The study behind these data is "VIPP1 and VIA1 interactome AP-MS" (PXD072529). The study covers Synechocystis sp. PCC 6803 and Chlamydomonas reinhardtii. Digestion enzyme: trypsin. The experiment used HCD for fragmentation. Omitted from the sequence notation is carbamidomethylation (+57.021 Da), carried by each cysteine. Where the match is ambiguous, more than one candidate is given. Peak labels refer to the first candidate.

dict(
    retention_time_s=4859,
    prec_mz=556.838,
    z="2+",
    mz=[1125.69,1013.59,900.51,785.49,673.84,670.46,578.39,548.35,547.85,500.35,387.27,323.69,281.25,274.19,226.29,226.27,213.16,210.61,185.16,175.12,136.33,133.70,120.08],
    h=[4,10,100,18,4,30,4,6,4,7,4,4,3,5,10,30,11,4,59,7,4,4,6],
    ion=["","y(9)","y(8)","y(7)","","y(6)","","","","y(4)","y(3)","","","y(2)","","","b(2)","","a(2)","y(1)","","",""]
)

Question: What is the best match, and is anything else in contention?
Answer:
1. VIDDGLLIVR	0.99

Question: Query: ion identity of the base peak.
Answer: Peak m/z 900.51 -> y(8): the last 8 residues (DDGLLIVR), charge 1+.

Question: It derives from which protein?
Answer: Peptidyl-prolyl cis-trans isomerase (CHLRE_12g533800v5, A8IVQ7, Chlamydomonas reinhardtii), residues 152 to 161.